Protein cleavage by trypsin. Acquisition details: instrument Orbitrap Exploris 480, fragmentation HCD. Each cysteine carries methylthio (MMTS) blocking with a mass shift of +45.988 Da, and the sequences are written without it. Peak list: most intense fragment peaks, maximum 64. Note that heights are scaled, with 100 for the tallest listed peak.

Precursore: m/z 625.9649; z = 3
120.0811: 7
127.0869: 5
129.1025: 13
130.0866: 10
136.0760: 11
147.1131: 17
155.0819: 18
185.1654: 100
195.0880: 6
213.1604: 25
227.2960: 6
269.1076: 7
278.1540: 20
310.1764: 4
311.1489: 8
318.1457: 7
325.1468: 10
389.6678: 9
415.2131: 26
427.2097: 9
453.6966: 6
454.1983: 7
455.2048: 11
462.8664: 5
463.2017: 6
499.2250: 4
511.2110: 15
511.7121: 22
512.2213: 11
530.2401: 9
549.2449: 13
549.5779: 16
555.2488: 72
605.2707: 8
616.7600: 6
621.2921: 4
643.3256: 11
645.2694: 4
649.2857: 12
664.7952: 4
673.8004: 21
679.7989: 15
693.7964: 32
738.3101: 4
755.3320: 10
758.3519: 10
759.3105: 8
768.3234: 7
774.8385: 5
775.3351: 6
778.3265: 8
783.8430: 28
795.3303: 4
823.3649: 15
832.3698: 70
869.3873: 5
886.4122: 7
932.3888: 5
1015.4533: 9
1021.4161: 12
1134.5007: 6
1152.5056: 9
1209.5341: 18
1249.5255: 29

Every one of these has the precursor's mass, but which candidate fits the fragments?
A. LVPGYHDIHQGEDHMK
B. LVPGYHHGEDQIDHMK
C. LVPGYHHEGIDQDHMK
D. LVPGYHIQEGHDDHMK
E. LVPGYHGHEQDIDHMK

The answer is E. Matched b and y ions: 11 for A, 14 for B, 12 for C, 12 for D and 16 for E.

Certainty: 0.99
Annotated peaks:
  147.1131 y1
  278.1540 y2
  415.2131 y3
  530.2401 y4
  643.3256 y5
  758.3519 y6
  886.4122 y7
  1015.4533 y8
  1152.5056 y9
  1209.5341 y10
  605.2707 y10++
  673.8004 y11++
  755.3320 y12++
  783.8430 y13++
  832.3698 y14++
  555.2488 y14+++
  213.1604 b2
  129.1025 y1-H2O
  130.0866 y1-NH3
  869.3873 y7-NH3
  499.2250 y8-H2O++
  1134.5007 y9-H2O
  664.7952 y11-H2O++
  774.8385 y13-H2O++
  775.3351 y13-NH3++
  823.3649 y14-H2O++
  185.1654 a2
  127.0869 internal PG-CO
  155.0819 internal PG
  195.0880 internal HG
  269.1076 internal HM
  318.1457 internal PGY
  455.2048 internal PGYH
  649.2857 internal PGYHGH
  136.0760 immonium Y